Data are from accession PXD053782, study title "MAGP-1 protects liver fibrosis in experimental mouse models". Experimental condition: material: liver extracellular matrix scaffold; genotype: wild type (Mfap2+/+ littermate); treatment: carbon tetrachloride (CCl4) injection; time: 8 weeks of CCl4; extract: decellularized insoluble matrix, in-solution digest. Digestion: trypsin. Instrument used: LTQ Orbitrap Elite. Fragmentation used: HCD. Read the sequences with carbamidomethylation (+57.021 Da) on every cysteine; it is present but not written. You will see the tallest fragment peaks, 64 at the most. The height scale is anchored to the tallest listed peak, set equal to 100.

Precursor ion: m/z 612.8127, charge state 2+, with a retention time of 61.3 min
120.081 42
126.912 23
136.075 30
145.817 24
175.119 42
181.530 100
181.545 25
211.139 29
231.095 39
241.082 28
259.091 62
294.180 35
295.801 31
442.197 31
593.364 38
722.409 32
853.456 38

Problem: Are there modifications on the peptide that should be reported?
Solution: No modifications to list.

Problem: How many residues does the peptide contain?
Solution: A total of 10 residues.

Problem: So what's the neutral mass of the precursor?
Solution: Neutral mass = 2 × (m/z − 1.00728) = 1223.611 Da.

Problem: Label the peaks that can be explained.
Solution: 259.091: b2 | 120.081: imm. F | 231.095: a2 | 593.364: y5 | 294.180: y2 | 722.409: y6 | 241.082: b2-H2O

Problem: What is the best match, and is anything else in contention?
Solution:
* EEIMESVLFK: 0.99

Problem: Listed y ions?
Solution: y2, y5 and y6.

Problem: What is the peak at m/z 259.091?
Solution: m/z 259.091 is assigned as b2, that is, the first 2 residues (EE), charge 1+.